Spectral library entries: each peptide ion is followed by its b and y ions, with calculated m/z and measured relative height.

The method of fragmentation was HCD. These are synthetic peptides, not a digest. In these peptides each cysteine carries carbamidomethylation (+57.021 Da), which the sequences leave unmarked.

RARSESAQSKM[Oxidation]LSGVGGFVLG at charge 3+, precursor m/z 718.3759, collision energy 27
189.123[35%] [y2]
288.192[4%] [y3]
300.664[1%] [b5^2]
443.728[9%] [b8^2]
487.244[5%] [b9^2]
551.292[5%] [b10^2]
624.809[5%] [b11^2]
634.339[15%] [y13^2]
681.351[11%] [b12^2]
724.867[5%] [b13^2]
753.378[6%] [b14^2]
802.912[11%] [b15^2]
831.423[8%] [b16^2]
859.934[17%] [b17^2]
886.449[3%] [b8]
933.468[71%] [b18^2]
983.002[100%] [b19^2]

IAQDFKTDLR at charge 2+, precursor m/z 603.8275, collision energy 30
175.119[19%] [y1]
185.128[14%] [b2]
288.203[100%] [y2]
313.187[4%] [b3]
390.224[3%] [y6^2]
403.230[4%] [y3]
428.214[6%] [b4]
447.738[4%] [y7^2]
504.278[15%] [y4]
511.767[24%] [y8^2]
547.285[51%] [y9^2]
575.282[4%] [b5]
632.373[13%] [y5]
779.441[18%] [y6]
804.425[2%] [b7]
894.468[24%] [y7]
919.452[26%] [b8]
1022.527[12%] [y8]
1032.536[2%] [b9]
1093.564[6%] [y9]

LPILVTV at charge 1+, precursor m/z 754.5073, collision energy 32
211.144[56%] [b2]
219.134[10%] [y2]
318.202[3%] [y3]
324.228[100%] [b3]
437.312[61%] [b4]
536.381[28%] [b5]
637.428[8%] [b6]
641.423[5%] [y6]

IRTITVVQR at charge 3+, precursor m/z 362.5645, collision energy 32
175.119[91%] [y1]
186.124[3%] [b3^2]
201.627[4%] [y3^2]
270.192[15%] [b2]
303.178[49%] [y2]
371.240[25%] [b3]
402.246[100%] [y3]
484.324[21%] [b4]
501.314[38%] [y4]
585.372[32%] [b5]
602.362[13%] [y5]
684.440[6%] [b6]

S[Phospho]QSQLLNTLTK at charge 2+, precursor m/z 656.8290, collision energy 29
147.113[34%] [y1]
248.160[59%] [y2]
296.064[21%] [b2]
361.245[14%] [y3]
383.096[10%] [b3]
462.292[27%] [y4]
511.155[7%] [b4]
576.335[68%] [y5]
689.419[100%] [y6]
802.503[81%] [y7]
930.562[83%] [y8]
1017.594[72%] [y9]

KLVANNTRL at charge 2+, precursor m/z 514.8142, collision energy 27
242.186[19%] [b2]
288.203[1%] [y2]
341.255[17%] [b3]
389.251[3%] [y3]
394.225[2%] [y7^2]
412.292[7%] [b4]
449.267[9%] [b8^2]
450.767[3%] [y8^2]
503.294[6%] [y4]
617.337[20%] [y5]
688.374[57%] [y6]
787.442[100%] [y7]
900.526[51%] [y8]

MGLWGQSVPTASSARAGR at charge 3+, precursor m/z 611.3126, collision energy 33
175.119[2%] [y1]
189.069[14%] [b2]
302.153[13%] [b3]
487.262[38%] [y10^2]
488.233[4%] [b4]
536.797[10%] [y11^2]
545.254[3%] [b5]
580.313[30%] [y12^2]
644.342[17%] [y13^2]
672.853[100%] [y14^2]
765.892[41%] [y15^2]
822.434[2%] [y16^2]
850.945[7%] [y17^2]
973.517[5%] [y10]

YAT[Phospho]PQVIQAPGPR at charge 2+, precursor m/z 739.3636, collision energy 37
175.119[6%] [y1]
235.108[15%] [b2]
272.172[6%] [y2]
329.193[2%] [y3]
416.122[19%] [b3]
426.246[37%] [y4]
497.283[30%] [y5]
531.806[15%] [y10^2]
625.342[47%] [y6]
738.426[93%] [y7]
837.494[100%] [y8]
965.553[35%] [y9]
1062.605[83%] [y10]
1303.608[2%] [b12]